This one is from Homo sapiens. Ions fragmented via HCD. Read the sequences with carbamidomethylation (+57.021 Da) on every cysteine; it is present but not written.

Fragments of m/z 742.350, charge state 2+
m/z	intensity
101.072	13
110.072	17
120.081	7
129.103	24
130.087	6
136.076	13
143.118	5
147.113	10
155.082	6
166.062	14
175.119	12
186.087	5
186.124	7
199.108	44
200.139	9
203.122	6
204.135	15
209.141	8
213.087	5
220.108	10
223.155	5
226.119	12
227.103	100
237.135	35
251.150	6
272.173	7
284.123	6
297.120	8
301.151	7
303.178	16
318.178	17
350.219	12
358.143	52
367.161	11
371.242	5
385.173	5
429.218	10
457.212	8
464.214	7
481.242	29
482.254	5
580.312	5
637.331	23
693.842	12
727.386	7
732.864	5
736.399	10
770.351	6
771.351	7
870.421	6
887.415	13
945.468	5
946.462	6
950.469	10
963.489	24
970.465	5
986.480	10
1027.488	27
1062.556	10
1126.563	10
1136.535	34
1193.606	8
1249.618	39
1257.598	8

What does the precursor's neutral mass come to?
Applying (m/z − 1.00728) × 2 yields 1482.685 Da.

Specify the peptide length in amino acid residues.
Its length is 14 residues.

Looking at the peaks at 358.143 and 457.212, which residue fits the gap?
For a gap of 99.069, the match is valine (V), with residue mass 99.068.

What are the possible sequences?
PEMVGSM[+15.9949]VGVYNGK (very high)

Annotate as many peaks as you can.
b2 = 227.103, b3 = 358.143, a2 = 199.108, y4 = 481.242, y10 = 1027.488, y1-H2O = 129.103, y10-CH4SO = 963.489, y6 = 637.331, y3 = 318.178, y2 = 204.135, immonium Y = 136.076, y1 = 147.113, a4 = 429.218, y11-CH4SO = 1062.556, y7 = 736.399, y11 = 1126.563, y12-CH4SO = 1193.606, b4 = 457.212, y12 = 1257.598, y4-NH3 = 464.214, y3-NH3 = 301.151, y2-H2O = 186.124, y1-NH3 = 130.087, y9 = 970.465, y5 = 580.312

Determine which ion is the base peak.
The signal at m/z 227.103 is annotated b2: the first 2 residues (PE), charge 1+.

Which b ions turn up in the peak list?
b2, b3 and b4.

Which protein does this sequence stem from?
Small ribosomal subunit protein uS19 (RPS15, P62841), residues 87 to 100.

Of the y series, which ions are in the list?
y1, y2, y3, y4, y5, y6, y7, y9, y10, y11 and y12.